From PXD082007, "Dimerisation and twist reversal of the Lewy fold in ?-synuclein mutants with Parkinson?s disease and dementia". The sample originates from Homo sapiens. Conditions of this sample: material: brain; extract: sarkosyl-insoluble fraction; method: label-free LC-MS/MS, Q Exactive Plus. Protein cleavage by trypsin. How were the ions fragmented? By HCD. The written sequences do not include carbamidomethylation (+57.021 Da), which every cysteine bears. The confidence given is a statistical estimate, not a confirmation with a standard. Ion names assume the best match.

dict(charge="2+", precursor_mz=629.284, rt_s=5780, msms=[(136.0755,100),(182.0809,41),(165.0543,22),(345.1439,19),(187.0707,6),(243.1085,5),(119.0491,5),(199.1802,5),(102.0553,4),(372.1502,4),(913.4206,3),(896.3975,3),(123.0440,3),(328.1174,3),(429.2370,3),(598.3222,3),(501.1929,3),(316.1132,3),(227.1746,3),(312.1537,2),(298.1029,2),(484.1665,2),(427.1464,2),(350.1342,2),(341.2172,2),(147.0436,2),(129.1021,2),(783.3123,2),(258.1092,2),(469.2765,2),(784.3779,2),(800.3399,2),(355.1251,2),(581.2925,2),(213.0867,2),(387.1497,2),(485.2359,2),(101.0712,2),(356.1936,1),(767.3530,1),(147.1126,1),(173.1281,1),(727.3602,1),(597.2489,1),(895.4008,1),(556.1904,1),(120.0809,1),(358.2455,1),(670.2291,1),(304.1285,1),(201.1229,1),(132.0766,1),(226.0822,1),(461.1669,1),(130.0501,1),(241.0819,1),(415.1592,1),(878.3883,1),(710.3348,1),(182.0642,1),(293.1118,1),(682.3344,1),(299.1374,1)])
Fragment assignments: {"y1": 182.0809, "y2": 345.1439, "b2": 227.1746, "b3": 341.2172, "b4": 469.2765, "b5": 598.3222, "b6": 727.3602, "b7": 784.3779, "b8": 913.4206, "b5-NH3": 581.2925, "b6-NH3": 710.3348, "b7-NH3": 767.3530, "b8-NH3": 896.3975, "a2": 199.1802, "internal EG": 187.0707, "internal NQ": 243.1085, "internal QE": 258.1092, "internal EY": 293.1118, "internal EEG-H2O": 298.1029, "internal EEG": 316.1132, "internal GEY": 350.1342, "internal LNQ": 356.1936, "internal NQE": 372.1502, "internal QEE": 387.1497, "internal LNQE": 485.2359, "internal NQEE": 501.1929, "immonium Q": 101.0712, "immonium E": 102.0553, "immonium Y": 136.0755}
Candidates:
* LLNQEEGEYY [99%]
Modifications: none
Chemical formula: C56H80N12O21
Cleavages seen: 8 of 9
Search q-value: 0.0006
Precursor neutral mass: 1256.553 Da
Termini: one end was not made by the enzyme